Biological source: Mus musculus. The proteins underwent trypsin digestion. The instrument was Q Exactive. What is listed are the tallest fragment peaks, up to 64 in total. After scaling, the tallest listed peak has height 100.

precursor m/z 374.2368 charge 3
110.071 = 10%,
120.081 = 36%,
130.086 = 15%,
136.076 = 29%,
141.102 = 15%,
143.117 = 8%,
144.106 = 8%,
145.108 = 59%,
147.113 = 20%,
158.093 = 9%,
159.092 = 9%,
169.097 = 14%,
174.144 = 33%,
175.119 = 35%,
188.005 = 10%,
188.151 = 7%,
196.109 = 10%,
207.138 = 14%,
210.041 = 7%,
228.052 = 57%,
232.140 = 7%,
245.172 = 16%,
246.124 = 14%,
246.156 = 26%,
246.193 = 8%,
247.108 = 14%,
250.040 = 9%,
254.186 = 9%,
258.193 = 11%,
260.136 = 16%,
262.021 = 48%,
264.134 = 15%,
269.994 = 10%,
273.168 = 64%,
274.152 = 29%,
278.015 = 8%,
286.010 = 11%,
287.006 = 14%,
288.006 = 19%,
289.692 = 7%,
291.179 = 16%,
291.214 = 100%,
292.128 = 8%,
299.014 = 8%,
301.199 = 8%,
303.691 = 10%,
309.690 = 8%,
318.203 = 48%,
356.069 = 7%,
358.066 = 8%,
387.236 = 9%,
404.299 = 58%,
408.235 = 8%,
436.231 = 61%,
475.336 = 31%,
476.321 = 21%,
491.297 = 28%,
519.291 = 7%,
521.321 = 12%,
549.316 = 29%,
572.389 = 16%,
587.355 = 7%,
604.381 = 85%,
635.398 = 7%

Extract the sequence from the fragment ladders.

Taking the precursor at m/z 374.2368 with its charge of 3+, we get a neutral mass of 1119.689 Da.

Stepping through the y ions from the C-terminus, beginning from water plus a proton (19.018):
y1 291.214: +272.196 = K(+144.10)
y2 404.299: +113.085 = L/I
y3 475.336: +71.037 = A
y4 572.389: +97.053 = P
Whole peptide (MH+) minus the last y ion: 548.31 = an unassigned stretch

b series, N-terminal residue first, counted from a proton (1.007):
b1 273.168: +272.161 = Q with the terminal +144.10
b2 436.231: +163.063 = Y
b3 549.316: +113.085 = L/I

The spectrum is assigned to [iTRAQ4plex]-QYLPALK[iTRAQ4plex], calculated mass 1119.690 Da. The ladders do not distinguish L from I.

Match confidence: very high, 98%
Assignments: 136.076 (imm. Y) | 145.108 (cleaved tag) | 245.172 (a1) | 273.168 (b1) | 291.214 (y1) | 404.299 (y2) | 408.235 (a2) | 436.231 (b2) | 475.336 (y3) | 521.321 (a3) | 549.316 (b3) | 572.389 (y4)